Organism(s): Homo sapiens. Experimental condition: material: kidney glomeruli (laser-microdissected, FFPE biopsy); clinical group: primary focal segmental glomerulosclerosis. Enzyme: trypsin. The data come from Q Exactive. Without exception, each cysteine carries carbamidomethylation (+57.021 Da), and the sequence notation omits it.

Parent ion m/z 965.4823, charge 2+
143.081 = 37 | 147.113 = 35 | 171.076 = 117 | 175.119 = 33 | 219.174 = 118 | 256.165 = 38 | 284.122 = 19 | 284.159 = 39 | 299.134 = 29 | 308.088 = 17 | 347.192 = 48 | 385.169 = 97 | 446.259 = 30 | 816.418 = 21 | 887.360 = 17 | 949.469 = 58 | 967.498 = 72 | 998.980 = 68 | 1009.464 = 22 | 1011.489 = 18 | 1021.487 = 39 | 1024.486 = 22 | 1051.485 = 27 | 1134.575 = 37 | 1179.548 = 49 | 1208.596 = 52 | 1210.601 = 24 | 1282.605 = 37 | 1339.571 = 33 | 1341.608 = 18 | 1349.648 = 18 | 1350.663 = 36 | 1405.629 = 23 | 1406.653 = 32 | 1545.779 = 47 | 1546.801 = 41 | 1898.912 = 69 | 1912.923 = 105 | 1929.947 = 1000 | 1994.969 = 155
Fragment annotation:
147.113 → y_1
347.192 → y_3
385.169 → b_3
446.259 → y_4
1021.487 → y_9
1134.575 → y_10
1208.596 → b_11
1349.648 → y_12
1545.779 → y_14
1929.947 → parent
Best hit: [Delta:H(2)C(2)]-KDDPVTNLNNAFEVAEK
Probability: 30%
Close rivals: another sequence or form [70%]
Precursor neutral mass: 1928.950 Da